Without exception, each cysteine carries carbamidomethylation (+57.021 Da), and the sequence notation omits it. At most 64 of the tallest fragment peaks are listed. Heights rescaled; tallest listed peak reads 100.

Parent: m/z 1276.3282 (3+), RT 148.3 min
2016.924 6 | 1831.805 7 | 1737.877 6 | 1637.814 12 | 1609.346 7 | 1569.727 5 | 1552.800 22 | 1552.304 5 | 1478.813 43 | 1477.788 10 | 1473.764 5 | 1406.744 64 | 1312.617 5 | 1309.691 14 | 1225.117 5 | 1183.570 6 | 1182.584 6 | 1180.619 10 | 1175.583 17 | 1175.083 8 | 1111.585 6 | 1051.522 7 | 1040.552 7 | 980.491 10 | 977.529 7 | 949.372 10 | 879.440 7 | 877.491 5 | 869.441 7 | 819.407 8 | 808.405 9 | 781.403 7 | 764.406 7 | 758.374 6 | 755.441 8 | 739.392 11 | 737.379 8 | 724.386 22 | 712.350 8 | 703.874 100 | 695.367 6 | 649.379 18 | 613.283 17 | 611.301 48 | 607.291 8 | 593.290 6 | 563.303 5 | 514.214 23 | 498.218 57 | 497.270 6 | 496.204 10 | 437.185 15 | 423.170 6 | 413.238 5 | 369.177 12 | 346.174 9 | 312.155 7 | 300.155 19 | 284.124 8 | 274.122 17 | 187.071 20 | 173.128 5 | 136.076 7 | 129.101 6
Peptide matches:
  [-17.0265]-QSLGELIGTLNAAKVPADTEVVCAPPTAYIDFARQK (90%)
Modifications: cyclisation to pyroglutamate on the N-terminus | Chemical formula: C170H272N44O54S | Theoretical neutral mass: 3825.9611 Da | Intensity explained: 72% | Bonds covered: 17 of 35 | Source protein: Triosephosphate isomerase (TPI1, P60174) | Position in protein: 20-55
Peak identities:
2016.924 6 = ? | 1831.805 7 = ? | 1737.877 6 = ? | 1637.814 12 = y14 | 1609.346 7 = ? | 1569.727 5 = ? | 1552.800 22 = ? | 1552.304 5 = y29²⁺ | 1478.813 43 = b15 | 1477.788 10 = y13 | 1473.764 5 = ? | 1406.744 64 = y12 | 1312.617 5 = ? | 1309.691 14 = y11 | 1225.117 5 = ? | 1183.570 6 = ? | 1182.584 6 = ? | 1180.619 10 = b12 | 1175.583 17 = y21²⁺ isotope | 1175.083 8 = y21²⁺ | 1111.585 6 = y9 | 1051.522 7 = ? | 1040.552 7 = y8 | 980.491 10 = ? | 977.529 7 = b10-H2O | 949.372 10 = ? | 879.440 7 = ? | 877.491 5 = y7 | 869.441 7 = ? | 819.407 8 = y14²⁺ | 808.405 9 = ? | 781.403 7 = b8 | 764.406 7 = y6 | 758.374 6 = ? | 755.441 8 = ? | 739.392 11 = y13²⁺ | 737.379 8 = ? | 724.386 22 = b7 | 712.350 8 = ? | 703.874 100 = y12²⁺ | 695.367 6 = y12-NH3²⁺ | 649.379 18 = y5 | 613.283 17 = int PADTEV | 611.301 48 = b6 | 607.291 8 = ? | 593.290 6 = b6-H2O | 563.303 5 = ? | 514.214 23 = int PADTE | 498.218 57 = b5 | 497.270 6 = ? | 496.204 10 = ? | 437.185 15 = ? | 423.170 6 = ? | 413.238 5 = int LGEL | 369.177 12 = b4 | 346.174 9 = ? | 312.155 7 = b3 | 300.155 19 = int LGE | 284.124 8 = int PAD | 274.122 17 = ? | 187.071 20 = int GE | 173.128 5 = ? | 136.076 7 = imm. Y | 129.101 6 = y1-H2O
Likely co-fragmented peptide: LCYVALDFEQEMATAASSSSLEK (2+, m/z 1275.59): 274.122 b2, 437.185 b3, 563.303 y5, 607.291 b5, 808.405 y8, 879.440 y9, 980.491 y10, 1051.522 y11

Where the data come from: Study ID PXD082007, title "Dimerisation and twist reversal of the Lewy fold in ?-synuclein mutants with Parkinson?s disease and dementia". In terms of species, the sample is from Homo sapiens. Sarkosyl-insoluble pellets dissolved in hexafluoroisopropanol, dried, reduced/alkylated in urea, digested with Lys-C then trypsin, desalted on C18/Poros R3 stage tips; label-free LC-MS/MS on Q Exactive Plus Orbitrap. Conditions of this sample: material: brain; extract: sarkosyl-insoluble fraction; method: label-free LC-MS/MS, Q Exactive Plus. The protease here was trypsin. Precursor fragmentation: HCD.